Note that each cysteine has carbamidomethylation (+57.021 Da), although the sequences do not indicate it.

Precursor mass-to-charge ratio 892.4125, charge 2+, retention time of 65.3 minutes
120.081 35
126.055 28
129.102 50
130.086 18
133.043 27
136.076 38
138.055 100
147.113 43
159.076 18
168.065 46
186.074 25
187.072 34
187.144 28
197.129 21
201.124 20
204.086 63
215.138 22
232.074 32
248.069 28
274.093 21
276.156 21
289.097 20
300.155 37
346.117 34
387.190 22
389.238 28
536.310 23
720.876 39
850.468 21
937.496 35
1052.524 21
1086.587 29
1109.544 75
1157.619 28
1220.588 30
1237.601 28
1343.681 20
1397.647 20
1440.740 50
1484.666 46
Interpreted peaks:
1109.54  y11
129.10  y1-H2O
1484.67  y14
147.11  y1
300.16  b3
120.08  Imm-F
937.50  y9
346.12  internal-CQG
187.07  b2
1220.59  y12-NH3
248.07  internal-SC
1237.60  y12
389.24  y3
133.04  Imm-C(cam)
536.31  y4
387.19  b4
1052.52  y10
850.47  y8
276.16  y2
201.12  internal-IS
1397.65  y13
289.10  internal-CQ
159.08  a2
130.09  y1-NH3
Possible sequences:
1) DAISCQGDSGGSLFLEK | confident, 99%
Mods: only the fixed ones
Molecular formula: C74H118N20O29S
Calculated mass: 1782.8094 Da
Mass error: +0.6 ppm
Matched intensity: 55%
Organism: Dicentrarchus labrax

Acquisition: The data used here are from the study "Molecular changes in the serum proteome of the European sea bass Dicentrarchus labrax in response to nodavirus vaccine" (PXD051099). Sample origin: Dicentrarchus labrax. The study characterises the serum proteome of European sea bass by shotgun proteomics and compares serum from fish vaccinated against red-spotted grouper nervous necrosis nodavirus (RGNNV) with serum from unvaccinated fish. Serum proteins run briefly into SDS-PAGE, excised as a single band, trypsin digested; peptides separated by reverse-phase nanoLC (Vanquish Neo) and analysed label-free on an Orbitrap Exploris 480. Sample details: material: blood serum. enzyme=trypsin. The instrument used was Orbitrap Exploris 480.